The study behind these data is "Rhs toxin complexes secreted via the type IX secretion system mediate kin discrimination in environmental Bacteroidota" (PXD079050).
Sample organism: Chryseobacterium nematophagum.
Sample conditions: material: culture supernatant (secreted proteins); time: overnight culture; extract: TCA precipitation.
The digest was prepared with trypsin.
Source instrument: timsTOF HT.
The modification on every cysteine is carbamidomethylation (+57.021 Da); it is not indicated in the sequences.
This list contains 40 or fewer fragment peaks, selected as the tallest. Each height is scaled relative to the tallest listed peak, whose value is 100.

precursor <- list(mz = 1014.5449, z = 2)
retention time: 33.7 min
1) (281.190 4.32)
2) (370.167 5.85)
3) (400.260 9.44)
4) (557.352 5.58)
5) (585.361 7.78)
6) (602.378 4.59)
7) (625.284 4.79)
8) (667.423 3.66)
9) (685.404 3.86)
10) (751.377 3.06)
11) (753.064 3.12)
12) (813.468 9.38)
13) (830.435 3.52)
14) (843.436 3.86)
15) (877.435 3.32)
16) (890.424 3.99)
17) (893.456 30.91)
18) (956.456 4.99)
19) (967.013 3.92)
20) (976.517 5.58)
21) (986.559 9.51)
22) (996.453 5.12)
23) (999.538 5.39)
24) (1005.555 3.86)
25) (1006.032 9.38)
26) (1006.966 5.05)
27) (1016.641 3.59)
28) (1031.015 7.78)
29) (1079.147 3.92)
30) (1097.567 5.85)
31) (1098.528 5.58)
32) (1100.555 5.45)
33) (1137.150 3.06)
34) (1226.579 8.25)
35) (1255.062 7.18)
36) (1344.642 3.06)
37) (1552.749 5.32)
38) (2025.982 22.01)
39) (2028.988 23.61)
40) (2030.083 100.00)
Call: KIETIVEGESQEVWRPK
Conf.: 0.90
Also possible: none
Modified residues: none
Elemental formula: C90H146N24O29
Theoretical neutral mass: 2027.0688 Da
Explained intensity: 14%
Marked peaks: y3 400.260, y5 685.404, y11 1344.642, b5 585.361, b7 813.468, b9 999.538, parent-H2O^2 1005.555, parent-NH3^2 1006.032